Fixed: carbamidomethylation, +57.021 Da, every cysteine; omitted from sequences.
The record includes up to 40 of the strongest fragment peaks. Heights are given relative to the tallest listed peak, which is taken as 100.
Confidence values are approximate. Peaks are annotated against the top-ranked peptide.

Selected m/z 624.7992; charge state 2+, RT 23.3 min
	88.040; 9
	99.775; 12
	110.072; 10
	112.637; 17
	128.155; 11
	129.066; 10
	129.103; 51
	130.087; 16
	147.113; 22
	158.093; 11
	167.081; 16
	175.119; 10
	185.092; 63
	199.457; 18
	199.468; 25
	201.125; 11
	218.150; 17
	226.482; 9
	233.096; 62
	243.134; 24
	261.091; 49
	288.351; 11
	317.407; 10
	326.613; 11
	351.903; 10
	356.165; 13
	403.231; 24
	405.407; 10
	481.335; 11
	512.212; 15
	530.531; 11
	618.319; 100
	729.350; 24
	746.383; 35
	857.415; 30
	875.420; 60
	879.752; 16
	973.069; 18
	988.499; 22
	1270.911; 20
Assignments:
* 147.11 = y1
* 218.15 = y2
* 403.23 = y4
* 618.32 = y6
* 746.38 = y7
* 875.42 = y8
* 988.50 = y9
* 261.09 = b2
* 129.10 = y1-H2O
* 130.09 = y1-NH3
* 201.13 = y2-NH3
* 729.35 = y7-NH3
* 857.42 = y8-H2O
* 356.17 = b3-H2O
* 233.10 = a2
* 243.13 = int LE
Ranked matches:
  EMLEQSQNAAK, near certain
Molecular formula: C50H85N15O20S; Calculated mass: 1247.5816 Da; Precursor error: +1.8 ppm; Intensity explained: 61%; Bonds covered: 7 of 10; Species: Schistosoma mansoni

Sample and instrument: Taxonomy: Schistosoma mansoni. Recorded for this sample: material: esophageal fragment; time: adult, 45 days after mouse infection. Enzyme: trypsin.